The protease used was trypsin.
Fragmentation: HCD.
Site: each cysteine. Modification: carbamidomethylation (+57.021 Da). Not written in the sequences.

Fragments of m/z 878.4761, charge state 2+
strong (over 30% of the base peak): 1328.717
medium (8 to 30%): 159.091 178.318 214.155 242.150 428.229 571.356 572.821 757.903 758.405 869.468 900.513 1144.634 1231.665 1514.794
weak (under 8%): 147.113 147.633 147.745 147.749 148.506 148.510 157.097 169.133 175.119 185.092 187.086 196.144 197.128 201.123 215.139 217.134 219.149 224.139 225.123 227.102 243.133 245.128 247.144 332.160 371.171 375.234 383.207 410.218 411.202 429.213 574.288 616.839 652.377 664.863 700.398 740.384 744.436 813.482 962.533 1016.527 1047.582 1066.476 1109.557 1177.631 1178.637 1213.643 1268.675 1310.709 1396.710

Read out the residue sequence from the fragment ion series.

The precursor ion (m/z 878.4761, charge 2+) has a neutral mass of 1754.938 Da.

In the y series, reading runs from the C-terminus and begins at water plus a proton (19.018):
y1 175.119: +156.101 = R
y3 375.234: +200.115 = possibly L/I + S, or T + V (order not shown)
y5 571.356: +196.122 = possibly P + V (order not shown)
y6 700.398: +129.042 = E
y7 813.482: +113.084 = L/I
y8 900.513: +87.031 = S
y9 1047.582: +147.069 = F
y10 1144.634: +97.052 = P
y11 1231.665: +87.031 = S
y12 1328.717: +97.052 = P
y13 1514.794: +186.077 = W
Subtract the last y ion from the whole peptide (MH+): 241.15 = possibly L/I + Q (order not shown)

Reading the b ions from the N-terminus, with a proton (1.007) as the start:
b2 242.150: +241.143 = possibly L/I + Q (order not shown)
b3 428.229: +186.079 = W

These steps get as far as (241.143 Da)WPSPFSLE(196.122 Da)(200.115 Da)R, leaving the gaps open. L is written for L/I.

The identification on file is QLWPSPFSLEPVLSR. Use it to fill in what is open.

241.143 = QL (calculated 241.143)
196.122 = PV (calculated 196.121)
200.115 = LS (calculated 200.116)
The peptide's calculated mass is 1754.936 Da.

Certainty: 99%
Peak labels:
157.097,internal PS-CO
159.091,imm(W)
169.133,internal PV-CO
175.119,y1
185.092,internal PS
197.128,internal PV
201.123,internal SL
214.155,a2
215.139,internal LE-CO
217.134,internal PF-CO
224.139,b2-H2O
225.123,b2-NH3
227.102,internal EP
242.150,b2
243.133,internal LE
245.128,internal PF
332.160,internal SPF
371.171,internal WPS
375.234,y3
410.218,b3-H2O
411.202,b3-NH3
428.229,b3
429.213,internal PSPF
571.356,y5
572.821,y10 2+
574.288,internal PFSLE
664.863,y12 2+
700.398,y6
757.903,y13 2+
758.405,y13 2+ isotope
813.482,y7
869.468,parent-H2O 2+
900.513,y8
1047.582,y9
1144.634,y10
1231.665,y11
1310.709,y12-H2O
1328.717,y12
1514.794,y13